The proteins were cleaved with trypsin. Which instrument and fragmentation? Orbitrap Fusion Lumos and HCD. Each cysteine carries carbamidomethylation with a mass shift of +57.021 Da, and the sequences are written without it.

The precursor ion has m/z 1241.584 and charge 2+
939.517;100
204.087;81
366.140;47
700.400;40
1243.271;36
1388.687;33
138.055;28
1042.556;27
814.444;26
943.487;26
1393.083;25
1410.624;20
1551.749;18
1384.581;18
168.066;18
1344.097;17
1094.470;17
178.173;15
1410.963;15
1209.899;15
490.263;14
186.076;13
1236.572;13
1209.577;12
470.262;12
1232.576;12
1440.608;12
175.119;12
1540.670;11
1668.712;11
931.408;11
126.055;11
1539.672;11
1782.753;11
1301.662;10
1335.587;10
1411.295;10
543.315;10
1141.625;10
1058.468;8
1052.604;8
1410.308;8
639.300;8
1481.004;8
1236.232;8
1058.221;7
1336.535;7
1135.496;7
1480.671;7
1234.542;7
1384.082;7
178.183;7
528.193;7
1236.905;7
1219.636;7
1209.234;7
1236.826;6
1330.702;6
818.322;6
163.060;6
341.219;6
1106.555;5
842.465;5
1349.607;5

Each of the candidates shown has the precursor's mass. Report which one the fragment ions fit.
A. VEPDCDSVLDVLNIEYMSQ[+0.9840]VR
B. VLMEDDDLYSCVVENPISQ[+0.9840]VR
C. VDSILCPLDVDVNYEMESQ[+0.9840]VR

B. Totals of matched b and y ions: 2 for A, 18 for B and 2 for C.

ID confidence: 95%
Fragment ions: y1 175.119, y4 490.263, y6 700.400, y7 814.444, y8 943.487, y9 1042.556, y10 1141.625, y11 1301.662, y12 1388.687, y13 1551.749, y19^2 1135.496, b7 818.322, b8 931.408, b9 1094.470, b12 1440.608, b13 1539.672, b14 1668.712, b15 1782.753, parent-18^2 1232.576, b13 isotope 1540.670